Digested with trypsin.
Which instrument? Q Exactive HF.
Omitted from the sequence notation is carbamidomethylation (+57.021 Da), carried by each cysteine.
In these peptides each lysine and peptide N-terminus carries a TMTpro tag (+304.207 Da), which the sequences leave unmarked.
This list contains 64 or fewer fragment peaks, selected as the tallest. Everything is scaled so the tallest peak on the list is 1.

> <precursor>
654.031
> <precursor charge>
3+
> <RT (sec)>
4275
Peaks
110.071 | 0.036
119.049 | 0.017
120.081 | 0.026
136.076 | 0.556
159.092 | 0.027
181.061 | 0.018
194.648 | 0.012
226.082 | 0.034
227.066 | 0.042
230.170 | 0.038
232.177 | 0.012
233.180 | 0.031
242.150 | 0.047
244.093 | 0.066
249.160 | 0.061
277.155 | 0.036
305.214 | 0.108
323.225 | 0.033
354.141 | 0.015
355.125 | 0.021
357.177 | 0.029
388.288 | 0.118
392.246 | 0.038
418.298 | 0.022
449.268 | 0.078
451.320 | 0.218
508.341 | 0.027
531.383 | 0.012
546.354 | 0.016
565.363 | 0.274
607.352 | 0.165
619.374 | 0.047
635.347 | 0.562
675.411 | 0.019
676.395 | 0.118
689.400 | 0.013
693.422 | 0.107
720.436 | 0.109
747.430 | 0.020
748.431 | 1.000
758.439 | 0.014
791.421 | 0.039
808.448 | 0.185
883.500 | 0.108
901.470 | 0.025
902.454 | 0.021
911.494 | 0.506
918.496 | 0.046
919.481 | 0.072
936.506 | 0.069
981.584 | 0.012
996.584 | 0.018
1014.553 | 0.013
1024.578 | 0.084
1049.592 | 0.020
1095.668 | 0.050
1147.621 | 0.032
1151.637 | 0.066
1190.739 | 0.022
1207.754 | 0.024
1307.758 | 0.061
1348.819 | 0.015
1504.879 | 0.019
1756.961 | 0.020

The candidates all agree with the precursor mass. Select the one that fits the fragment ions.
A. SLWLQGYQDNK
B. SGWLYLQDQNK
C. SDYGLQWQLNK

B - SGWLYLQDQNK.

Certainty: 0.99
Annotated peaks: 748.43 -> b4 | 635.35 -> b3 | 136.08 -> immonium Y | 911.49 -> b5 | 565.36 -> y2 | 451.32 -> y1 | 808.45 -> y4 | 607.35 -> a3 | 676.40 -> y3-NH3 | 720.44 -> a4 | 305.21 -> tag ion | 883.50 -> a5 | 693.42 -> y3 | 1024.58 -> b6 | 449.27 -> b2 | 919.48 -> y5-NH3 | 936.51 -> y5 | 244.09 -> internal QD | 249.16 -> internal LY-CO | 242.15 -> internal LQ | 918.50 -> y5-H2O | 791.42 -> y4-NH3 | 392.25 -> b1 | 277.16 -> internal LY | 357.18 -> internal LQD | 159.09 -> immonium W | 1049.59 -> y6 | 675.41 -> y3-H2O | 996.58 -> a6